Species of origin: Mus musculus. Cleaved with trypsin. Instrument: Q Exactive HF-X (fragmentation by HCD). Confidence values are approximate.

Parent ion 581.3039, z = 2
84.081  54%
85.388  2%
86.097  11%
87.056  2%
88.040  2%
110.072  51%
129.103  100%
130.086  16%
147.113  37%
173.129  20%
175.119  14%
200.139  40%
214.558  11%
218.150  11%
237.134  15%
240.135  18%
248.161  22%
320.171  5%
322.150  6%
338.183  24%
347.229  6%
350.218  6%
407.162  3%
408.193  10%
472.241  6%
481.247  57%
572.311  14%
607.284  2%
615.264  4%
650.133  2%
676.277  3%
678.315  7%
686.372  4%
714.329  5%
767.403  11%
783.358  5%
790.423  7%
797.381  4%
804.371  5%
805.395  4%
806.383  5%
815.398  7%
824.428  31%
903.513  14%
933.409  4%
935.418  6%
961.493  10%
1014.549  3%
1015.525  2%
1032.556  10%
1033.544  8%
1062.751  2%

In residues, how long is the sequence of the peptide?
The peptide is 11 residues long.

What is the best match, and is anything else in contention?
TVHGPDAHVTK (confidence 0.99)

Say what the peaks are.
84.081  imm K-NH3
88.040  imm D
110.072  imm H
129.103  y1-H2O
130.086  y1-NH3
147.113  y1
173.129  a2
237.134  int(VH)
248.161  y2
320.171  b3-H2O
338.183  b3
347.229  y3
408.193  b8^2
472.241  y9-H2O^2
481.247  y9^2
607.284  b6
678.315  b7
767.403  y7
824.428  y8
961.493  y9
Probably mixed in: KELSEVEKAK (2+), giving y2 218.150, b6 686.372, y8 903.513, b9 1014.549, y9 1032.556